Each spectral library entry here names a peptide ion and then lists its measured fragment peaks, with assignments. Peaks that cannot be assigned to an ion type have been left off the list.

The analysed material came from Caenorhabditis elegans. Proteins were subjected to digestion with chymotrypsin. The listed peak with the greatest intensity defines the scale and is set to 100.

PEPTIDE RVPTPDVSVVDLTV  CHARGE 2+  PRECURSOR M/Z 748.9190
peak_mz 159.113; i 2; label int VS-CO
peak_mz 187.107; i 4; label int VS
peak_mz 187.144; i 4; label int LT-CO
peak_mz 199.107; i 1; label int PT
peak_mz 201.123; i 9; label y2-H2O
peak_mz 213.087; i 3; label int PD
peak_mz 215.103; i 3; label int DV
peak_mz 215.139; i 5; label int LT
peak_mz 219.134; i 19; label y2
peak_mz 228.182; i 3; label a2
peak_mz 229.119; i 3; label int DL
peak_mz 256.177; i 4; label b2
peak_mz 312.156; i 4; label int PDV
peak_mz 314.171; i 3; label int VVD
peak_mz 314.206; i 3; label y3-H2O
peak_mz 328.187; i 1; label int VDL
peak_mz 330.166; i 5; label int DLT
peak_mz 383.217; i 3; label b7++
peak_mz 401.204; i 2; label int DVSV
peak_mz 426.283; i 2; label a4
peak_mz 426.733; i 9; label b8++
peak_mz 429.234; i 5; label y4-H2O
peak_mz 454.278; i 11; label b4
peak_mz 467.262; i 12; label b9-H2O++
peak_mz 476.271; i 1; label b9++
peak_mz 525.800; i 2; label b10++
peak_mz 528.303; i 1; label y5-H2O
peak_mz 666.358; i 29; label b6
peak_mz 690.382; i 3; label b13++
peak_mz 739.914; i 3; label parent-H2O++
peak_mz 765.425; i 14; label b7
peak_mz 824.465; i 2; label a8
peak_mz 834.448; i 59; label b8-H2O
peak_mz 852.458; i 28; label b8
peak_mz 923.532; i 19; label a9
peak_mz 933.516; i 2; label b9-H2O
peak_mz 951.527; i 32; label b9
peak_mz 1022.600; i 17; label a10
peak_mz 1050.596; i 14; label b10
peak_mz 1148.596; i 3; label b11-NH3
peak_mz 1165.621; i 100; label b11
peak_mz 1250.711; i 2; label a12
peak_mz 1278.703; i 10; label b12
peak_mz 1361.744; i 3; label b13-H2O
Match confidence: 99%